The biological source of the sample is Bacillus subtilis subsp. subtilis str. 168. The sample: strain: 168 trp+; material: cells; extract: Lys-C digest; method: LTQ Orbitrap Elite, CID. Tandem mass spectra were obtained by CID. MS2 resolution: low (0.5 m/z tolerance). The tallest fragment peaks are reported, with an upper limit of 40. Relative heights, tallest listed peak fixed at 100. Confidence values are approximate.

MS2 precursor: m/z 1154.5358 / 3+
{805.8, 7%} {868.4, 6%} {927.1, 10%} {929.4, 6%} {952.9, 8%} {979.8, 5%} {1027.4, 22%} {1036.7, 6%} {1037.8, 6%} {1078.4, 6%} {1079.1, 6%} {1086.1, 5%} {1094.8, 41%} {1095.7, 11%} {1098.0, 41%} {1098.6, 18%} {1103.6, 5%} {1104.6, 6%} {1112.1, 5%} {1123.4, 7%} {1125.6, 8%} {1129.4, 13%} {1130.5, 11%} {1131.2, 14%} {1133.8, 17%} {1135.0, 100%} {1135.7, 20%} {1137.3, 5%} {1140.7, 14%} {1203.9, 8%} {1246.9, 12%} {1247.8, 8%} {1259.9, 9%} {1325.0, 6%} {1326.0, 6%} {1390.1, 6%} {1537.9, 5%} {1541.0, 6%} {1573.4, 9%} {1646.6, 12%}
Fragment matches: 1036.7 = y9; 1246.9 = y11 +PI; 952.9 = y16++; 1094.8 = y19++ +PSV; 1325.0 = y23++; 1098.0 = y28+++; 1247.8 = y11 isotope
Candidate: (+43.01)-QPDWDKDQFAPSVYDENHPIGEIYQDIAK
Match probability: 35%
Other candidates: none in contention
Neutral mass: 3460.586 Da